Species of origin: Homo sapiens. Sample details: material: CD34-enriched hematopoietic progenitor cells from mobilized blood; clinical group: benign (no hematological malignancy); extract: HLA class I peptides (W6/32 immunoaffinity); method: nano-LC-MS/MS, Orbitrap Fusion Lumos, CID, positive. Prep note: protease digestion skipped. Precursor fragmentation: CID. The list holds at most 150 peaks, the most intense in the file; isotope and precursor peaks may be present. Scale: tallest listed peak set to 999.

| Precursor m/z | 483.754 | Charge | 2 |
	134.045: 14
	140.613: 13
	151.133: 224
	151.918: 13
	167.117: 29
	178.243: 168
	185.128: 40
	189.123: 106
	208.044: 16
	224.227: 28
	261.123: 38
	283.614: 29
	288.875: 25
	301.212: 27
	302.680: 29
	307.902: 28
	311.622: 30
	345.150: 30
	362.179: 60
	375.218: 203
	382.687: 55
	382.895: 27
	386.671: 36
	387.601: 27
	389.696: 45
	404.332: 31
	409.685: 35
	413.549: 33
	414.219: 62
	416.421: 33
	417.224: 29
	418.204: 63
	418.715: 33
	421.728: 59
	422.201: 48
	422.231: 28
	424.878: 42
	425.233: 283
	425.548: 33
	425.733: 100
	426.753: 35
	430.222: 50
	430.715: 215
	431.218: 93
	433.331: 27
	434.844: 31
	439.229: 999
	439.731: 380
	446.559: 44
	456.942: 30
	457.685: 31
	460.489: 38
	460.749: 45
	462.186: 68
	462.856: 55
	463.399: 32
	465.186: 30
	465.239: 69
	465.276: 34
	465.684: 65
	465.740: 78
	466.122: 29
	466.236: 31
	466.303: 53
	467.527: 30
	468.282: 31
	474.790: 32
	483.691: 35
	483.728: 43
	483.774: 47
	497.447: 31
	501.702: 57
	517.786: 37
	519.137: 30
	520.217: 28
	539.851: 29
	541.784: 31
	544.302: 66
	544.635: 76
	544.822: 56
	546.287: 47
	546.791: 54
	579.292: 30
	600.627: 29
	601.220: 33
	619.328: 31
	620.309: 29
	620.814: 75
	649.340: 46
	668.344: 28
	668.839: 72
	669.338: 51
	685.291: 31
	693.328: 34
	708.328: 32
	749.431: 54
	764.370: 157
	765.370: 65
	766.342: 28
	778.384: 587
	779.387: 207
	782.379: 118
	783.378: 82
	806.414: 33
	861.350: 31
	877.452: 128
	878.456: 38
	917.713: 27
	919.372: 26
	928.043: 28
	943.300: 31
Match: ALNNHVEVA
Est. probability: 98%
Modifications: none
Molecular formula: C41H67N13O14
Calculated mass: 965.4930 Da
Share of listed intensity explained: 44%
Bonds covered: 4 of 8
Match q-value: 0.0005
Protein: E3 ubiquitin-protein ligase MIB1 (MIB1, Q86YT6)
Protein positions: 640-648
Taxon: Homo sapiens
Precursor neutral mass: 965.493 Da
Stretches of unproven order: A1-L2, N3-V6
Peak identities:
- 439.229: b8²⁺
- 778.384: b7
- 439.731: b8²⁺+i
- 430.715: b8-NH3²⁺
- 779.387: b7+i
- 764.370: y7-H2O
- 877.452: b8
- 782.379: y7
- 189.123: y2
- 431.218: b8-NH3²⁺+i
- 783.378: y7+i
- 765.370: y7-H2O+i
- 382.687: y7-H2O²⁺
- 430.222: b8-H2O²⁺
- 649.340: b6
- 389.696: b7²⁺
- 185.128: b2
- 878.456: b8+i
- 167.117: b2-H2O